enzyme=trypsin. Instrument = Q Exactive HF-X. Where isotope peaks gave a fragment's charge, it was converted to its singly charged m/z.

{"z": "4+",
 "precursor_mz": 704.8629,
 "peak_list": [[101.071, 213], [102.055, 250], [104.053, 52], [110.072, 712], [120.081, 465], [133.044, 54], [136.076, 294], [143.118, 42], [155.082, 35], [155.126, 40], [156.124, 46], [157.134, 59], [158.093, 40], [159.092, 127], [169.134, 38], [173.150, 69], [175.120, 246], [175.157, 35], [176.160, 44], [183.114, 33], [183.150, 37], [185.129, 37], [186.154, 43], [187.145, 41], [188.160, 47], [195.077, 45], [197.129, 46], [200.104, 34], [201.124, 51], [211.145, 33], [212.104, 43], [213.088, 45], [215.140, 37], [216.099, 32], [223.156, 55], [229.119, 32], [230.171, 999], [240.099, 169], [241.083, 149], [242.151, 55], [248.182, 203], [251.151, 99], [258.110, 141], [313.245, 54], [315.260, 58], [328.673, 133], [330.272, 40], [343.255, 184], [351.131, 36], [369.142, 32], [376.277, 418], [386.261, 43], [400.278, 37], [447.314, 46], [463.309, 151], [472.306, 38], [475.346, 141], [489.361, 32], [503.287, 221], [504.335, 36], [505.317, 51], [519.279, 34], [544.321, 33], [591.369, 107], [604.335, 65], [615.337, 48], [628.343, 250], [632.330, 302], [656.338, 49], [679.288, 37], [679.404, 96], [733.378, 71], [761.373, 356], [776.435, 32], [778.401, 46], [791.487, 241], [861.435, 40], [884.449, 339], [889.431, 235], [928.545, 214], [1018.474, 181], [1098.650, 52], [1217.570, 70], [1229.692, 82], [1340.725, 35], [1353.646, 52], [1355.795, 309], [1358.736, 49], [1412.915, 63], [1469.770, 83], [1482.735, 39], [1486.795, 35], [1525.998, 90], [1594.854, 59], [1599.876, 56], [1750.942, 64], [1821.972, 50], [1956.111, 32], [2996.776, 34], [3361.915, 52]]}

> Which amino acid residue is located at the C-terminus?
That is lysine (K).

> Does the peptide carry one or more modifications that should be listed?
Affirmative: a TMT 6/10/11-plex tag on the N-terminus, carbamidomethylation on C2 and a TMT 6/10/11-plex tag on K20.

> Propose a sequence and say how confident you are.
[TMT6plex]-IC[Carbamidomethyl]EEQEQALQEMGLHLSQSK[TMT6plex], 99%

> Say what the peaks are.
| m/z | ion |
|---|---|
| 230.171 | cleaved tag |
| 110.072 | imm(H) |
| 376.277 | y1 |
| 761.373 | b4 |
| 632.330 | b3 |
| 102.055 | imm(E) |
| 791.487 | y5 |
| 889.431 | b5 |
| 503.287 | b2 |
| 928.545 | y6 |
| 101.071 | imm(Q) |
| 343.255 | b1 |
| 1018.474 | b6 |
| 463.309 | y2 |
| 591.369 | y3 |
| 1469.770 | y11-NH3 |
| 1229.692 | y9 |
| 733.378 | a4 |
| 1217.570 | b8 |
| 604.335 | a3 |
| 315.260 | a1 |
| 1599.876 | y12 |
| 223.156 | y2-H2O++ |
| 133.044 | imm(C(cam)) |
| 1098.650 | y8 |
| 104.053 | imm(M) |
| 1358.736 | y10 |
| 861.435 | a5 |
| 1340.725 | y10-H2O |
| 1486.795 | y11 |

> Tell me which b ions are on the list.
b1, b2, b3, b4, b5, b6 and b8.